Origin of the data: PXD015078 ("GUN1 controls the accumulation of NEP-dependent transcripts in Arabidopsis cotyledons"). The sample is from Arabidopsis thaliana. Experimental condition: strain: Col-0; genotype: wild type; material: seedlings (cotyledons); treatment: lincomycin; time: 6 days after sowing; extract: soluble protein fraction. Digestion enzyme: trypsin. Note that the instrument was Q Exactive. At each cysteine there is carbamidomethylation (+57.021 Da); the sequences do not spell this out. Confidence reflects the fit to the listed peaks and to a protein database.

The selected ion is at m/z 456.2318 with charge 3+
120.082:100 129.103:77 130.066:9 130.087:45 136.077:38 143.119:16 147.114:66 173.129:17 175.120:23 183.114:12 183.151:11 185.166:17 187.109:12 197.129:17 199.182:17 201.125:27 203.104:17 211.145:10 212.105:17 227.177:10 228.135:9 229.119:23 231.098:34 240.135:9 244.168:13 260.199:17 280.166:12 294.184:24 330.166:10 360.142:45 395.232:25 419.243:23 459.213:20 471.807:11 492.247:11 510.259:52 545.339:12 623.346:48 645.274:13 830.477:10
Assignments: 147.114 y1+, 294.184 y2+, 395.232 y3+, 510.259 y4+, 623.346 y5+, 231.098 b2+, 360.142 b3+, 459.213 b4+, 645.274 b6+, 129.103 y1-H2O+, 130.087 y1-NH3+, 492.247 y4-H2O+, 203.104 a2+, 201.125 int EV-CO, 229.119 int EV, 330.166 int LDT, 120.082 imm(F)
Possible identities:
  TEEVADVLDTFK | 0.99
Mods: none; Backbone bonds with an ion: 9 of 11; Observed mass: 1365.674 Da; Stretches of unproven order: T1-E2, A5-D6